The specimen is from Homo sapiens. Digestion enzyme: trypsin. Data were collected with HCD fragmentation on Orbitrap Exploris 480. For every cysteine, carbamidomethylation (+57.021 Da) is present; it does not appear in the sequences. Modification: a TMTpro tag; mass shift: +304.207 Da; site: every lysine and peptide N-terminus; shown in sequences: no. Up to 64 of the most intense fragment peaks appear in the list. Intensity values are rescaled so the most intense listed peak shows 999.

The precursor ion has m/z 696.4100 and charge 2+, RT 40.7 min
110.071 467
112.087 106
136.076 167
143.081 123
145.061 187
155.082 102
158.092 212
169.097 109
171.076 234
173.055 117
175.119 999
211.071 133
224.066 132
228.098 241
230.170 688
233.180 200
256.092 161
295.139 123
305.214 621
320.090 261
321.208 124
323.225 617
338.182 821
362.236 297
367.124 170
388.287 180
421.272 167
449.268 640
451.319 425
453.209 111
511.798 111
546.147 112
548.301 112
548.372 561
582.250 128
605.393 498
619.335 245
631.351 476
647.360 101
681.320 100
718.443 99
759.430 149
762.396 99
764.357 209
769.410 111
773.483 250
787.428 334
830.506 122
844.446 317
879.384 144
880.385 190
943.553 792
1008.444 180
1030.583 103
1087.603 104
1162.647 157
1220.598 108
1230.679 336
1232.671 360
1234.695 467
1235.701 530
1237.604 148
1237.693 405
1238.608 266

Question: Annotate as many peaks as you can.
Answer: 305.214 (whole tag) | 362.236 (b1) | 421.272 (a2) | 449.268 (b2) | 451.319 (y1) | 548.372 (y2) | 605.393 (y3) | 619.335 (b4) | 759.430 (a6) | 769.410 (b6-18) | 773.483 (y5) | 787.428 (b6) | 830.506 (y6) | 844.446 (b7) | 943.553 (y7) | 1030.583 (y8)

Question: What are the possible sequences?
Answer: GSP[Oxidation]GPAGPK - probable, 90%

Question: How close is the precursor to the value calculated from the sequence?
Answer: Against the calculated m/z of 696.4106, the error is -0.8 ppm.